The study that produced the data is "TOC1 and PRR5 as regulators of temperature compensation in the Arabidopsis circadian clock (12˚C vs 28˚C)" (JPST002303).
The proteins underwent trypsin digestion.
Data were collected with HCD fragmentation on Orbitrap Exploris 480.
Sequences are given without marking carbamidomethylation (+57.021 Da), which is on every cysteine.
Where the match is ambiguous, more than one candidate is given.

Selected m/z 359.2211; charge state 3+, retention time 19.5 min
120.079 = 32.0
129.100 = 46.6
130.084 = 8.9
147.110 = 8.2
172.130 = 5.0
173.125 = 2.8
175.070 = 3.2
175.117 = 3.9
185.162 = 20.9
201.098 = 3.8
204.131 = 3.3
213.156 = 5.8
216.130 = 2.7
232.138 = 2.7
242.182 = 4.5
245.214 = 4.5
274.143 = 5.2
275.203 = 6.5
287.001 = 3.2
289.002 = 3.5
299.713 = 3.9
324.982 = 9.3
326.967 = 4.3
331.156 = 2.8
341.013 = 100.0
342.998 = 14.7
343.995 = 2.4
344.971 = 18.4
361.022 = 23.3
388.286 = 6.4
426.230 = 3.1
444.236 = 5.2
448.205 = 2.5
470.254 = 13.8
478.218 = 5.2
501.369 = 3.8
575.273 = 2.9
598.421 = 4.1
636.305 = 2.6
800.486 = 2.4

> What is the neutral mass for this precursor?
A neutral mass of 1074.641 Da follows from (m/z − 1.00728) × 3.

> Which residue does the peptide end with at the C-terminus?
Lysine (K)

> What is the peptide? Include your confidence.
FKDSPLLKK, 99%

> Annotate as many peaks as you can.
y1 147.110
y2 275.203
y3 388.286
y4 501.369
y5 598.421
y5²⁺ 299.713
b4 478.218
b5 575.273
y1-H2O 129.100
y1-NH3 130.084
imm. F 120.079

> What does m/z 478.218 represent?
For m/z 478.218, the assignment is b4: the first 4 residues (FKDS), charge 1+.

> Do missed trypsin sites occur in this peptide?
2 found, after K2 and K8.